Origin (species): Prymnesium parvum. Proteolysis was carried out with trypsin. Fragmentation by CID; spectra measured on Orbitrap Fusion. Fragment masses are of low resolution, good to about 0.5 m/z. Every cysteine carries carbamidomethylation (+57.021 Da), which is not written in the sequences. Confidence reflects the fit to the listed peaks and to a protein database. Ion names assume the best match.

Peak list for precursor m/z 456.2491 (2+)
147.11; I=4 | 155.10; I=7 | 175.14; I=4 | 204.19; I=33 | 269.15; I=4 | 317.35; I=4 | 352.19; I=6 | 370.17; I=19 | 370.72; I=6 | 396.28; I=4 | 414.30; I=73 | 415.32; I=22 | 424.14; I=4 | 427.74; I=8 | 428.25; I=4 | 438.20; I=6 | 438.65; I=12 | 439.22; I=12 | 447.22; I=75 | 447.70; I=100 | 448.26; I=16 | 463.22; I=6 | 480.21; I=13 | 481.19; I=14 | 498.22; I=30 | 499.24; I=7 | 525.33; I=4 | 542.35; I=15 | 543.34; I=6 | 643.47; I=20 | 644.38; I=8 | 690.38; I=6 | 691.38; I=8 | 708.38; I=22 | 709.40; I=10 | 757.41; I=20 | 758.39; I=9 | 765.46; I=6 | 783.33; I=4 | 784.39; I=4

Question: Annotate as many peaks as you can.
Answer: 147.11 [y1]; 204.19 [y2]; 317.35 [y3]; 414.30 [y4]; 542.35 [y5]; 643.47 [y6]; 757.41 [y7]; 427.74 [y8++]; 155.10 [b2]; 269.15 [b3]; 370.17 [b4]; 498.22 [b5]; 708.38 [b7]; 765.46 [b8]; 396.28 [y4-H2O]; 525.33 [y5-NH3]; 352.19 [b4-H2O]; 480.21 [b5-H2O]; 481.19 [b5-NH3]; 690.38 [b7-H2O]; 691.38 [b7-NH3]; 447.70 [precursor-H2O++]; 415.32 [y4 M+1]; 499.24 [b5 M+1]; 543.34 [y5 M+1]; 644.38 [y6 M+1]; 709.40 [b7 M+1]; 758.39 [y7 M+1]

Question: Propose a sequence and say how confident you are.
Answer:
1. GPNTQPLGK: 0.99

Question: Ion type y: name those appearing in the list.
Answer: y1, y2, y3, y4, y5, y6, y7 and y8.

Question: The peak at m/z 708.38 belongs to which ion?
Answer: m/z 708.38: b7, the first 7 residues (GPNTQPL), charge 1+.